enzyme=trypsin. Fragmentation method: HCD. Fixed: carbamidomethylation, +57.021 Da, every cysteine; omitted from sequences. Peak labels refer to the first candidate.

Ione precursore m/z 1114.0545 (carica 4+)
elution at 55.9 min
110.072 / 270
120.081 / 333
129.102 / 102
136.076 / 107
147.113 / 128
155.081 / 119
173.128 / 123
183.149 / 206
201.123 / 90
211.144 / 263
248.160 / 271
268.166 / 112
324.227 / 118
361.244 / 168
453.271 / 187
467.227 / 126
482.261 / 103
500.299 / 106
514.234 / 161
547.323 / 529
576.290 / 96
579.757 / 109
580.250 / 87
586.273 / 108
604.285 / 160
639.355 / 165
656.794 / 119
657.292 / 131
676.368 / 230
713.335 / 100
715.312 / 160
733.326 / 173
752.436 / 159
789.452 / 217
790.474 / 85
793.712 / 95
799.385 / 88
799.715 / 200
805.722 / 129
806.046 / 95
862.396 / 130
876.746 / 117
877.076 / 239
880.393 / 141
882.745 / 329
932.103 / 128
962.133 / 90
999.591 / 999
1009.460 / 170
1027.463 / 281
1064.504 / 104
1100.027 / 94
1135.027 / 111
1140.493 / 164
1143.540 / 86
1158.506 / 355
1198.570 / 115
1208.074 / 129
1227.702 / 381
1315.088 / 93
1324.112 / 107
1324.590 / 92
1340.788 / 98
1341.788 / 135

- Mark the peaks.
    110.072 Imm-H
  120.081 Imm-F
  129.102 y1-H2O
  136.076 Imm-Y
  147.113 y1
  155.081 PG internal
  173.128 LS-CO internal
  183.149 LP-CO internal
  201.123 LS internal
  211.144 LP internal
  248.160 y2
  268.166 PGL internal
  324.227 LPL internal
  361.244 y3
  453.271 PLLE internal
  467.227 b4
  482.261 PGLVD internal
  500.299 y8++
  514.234 b8++
  547.323 y4
  576.290 a5
  579.757 b9++
  586.273 b5-H2O
  604.285 b5
  639.355 PLLEW internal
  656.794 b11++
  657.292 b11++ iso1
  676.368 y5
  713.335 b12++
  715.312 b6-H2O
  733.326 b6
  752.436 PLLEWL internal
  789.452 y6
  862.396 b7-H2O
  880.393 b7
  999.591 y8
  1009.460 b27+++
  1027.463 b8
  1064.504 b18++
  1100.027 b19++
  1140.493 b9-H2O
  1143.540 b20++
  1158.506 b9
  1198.570 b21-H2O++
  1227.702 y10
  1324.112 b23-NH3++
  1340.788 y11
  1341.788 y11 iso1

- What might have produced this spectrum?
  ELSHHEFFMPGLVDTHIHASQYSFAGSSIDLPLLEWLTK
Confidence: 0.99

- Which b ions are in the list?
  b4, b5, b6, b7, b8, b9, b11, b12, b18, b19, b20 and b27.